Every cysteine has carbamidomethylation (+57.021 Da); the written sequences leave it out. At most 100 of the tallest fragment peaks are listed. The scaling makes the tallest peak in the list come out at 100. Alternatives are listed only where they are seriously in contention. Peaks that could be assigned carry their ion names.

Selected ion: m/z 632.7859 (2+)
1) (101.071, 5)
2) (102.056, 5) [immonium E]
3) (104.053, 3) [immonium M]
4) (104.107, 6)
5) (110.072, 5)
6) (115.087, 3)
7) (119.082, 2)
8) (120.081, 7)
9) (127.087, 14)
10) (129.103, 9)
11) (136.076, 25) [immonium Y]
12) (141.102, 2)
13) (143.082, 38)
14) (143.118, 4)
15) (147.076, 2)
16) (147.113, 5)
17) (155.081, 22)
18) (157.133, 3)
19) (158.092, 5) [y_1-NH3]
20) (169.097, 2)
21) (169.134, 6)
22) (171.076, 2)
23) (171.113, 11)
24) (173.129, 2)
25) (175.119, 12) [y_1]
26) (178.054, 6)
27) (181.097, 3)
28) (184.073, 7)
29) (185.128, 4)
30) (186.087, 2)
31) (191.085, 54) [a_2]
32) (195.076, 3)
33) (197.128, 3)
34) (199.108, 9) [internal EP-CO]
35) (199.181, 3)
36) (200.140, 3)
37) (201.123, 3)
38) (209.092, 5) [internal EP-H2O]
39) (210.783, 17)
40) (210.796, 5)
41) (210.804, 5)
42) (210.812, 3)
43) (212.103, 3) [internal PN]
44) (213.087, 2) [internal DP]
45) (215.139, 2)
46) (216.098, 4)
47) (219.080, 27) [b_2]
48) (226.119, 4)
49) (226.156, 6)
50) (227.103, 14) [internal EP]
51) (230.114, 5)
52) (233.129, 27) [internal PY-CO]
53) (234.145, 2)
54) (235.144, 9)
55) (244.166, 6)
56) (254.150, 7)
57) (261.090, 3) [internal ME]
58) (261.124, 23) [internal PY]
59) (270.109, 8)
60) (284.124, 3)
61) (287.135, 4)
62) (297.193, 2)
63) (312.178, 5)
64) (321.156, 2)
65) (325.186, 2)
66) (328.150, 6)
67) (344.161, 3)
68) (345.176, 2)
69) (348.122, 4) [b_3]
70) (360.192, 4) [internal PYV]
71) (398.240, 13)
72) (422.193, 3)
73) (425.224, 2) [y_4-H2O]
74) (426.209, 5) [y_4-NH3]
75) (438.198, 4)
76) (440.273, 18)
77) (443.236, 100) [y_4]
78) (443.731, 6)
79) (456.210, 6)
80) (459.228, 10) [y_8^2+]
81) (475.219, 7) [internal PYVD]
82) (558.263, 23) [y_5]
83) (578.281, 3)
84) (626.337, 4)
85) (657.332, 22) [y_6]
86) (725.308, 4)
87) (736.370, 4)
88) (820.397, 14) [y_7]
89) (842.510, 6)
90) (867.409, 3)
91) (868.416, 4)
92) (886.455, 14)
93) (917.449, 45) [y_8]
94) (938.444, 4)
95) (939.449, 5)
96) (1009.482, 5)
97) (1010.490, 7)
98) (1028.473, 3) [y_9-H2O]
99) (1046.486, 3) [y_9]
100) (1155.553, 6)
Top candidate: SMEPYVDPNGR
Reliability: 0.99
Molecular formula: C53H81N15O19S; Monoisotopic mass: 1263.5554 Da; Mass error: +1.5 ppm; Bonds covered: 7 of 10; Precursor neutral mass: 1263.557 Da

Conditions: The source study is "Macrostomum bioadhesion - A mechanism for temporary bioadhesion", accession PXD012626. Sampled organism(s): Macrostomum lignano. The sample: strain: DV1; material: tail tissue; extract: deglycosylated. Protein digestion was performed with trypsin. These are HCD spectra acquired on Q Exactive.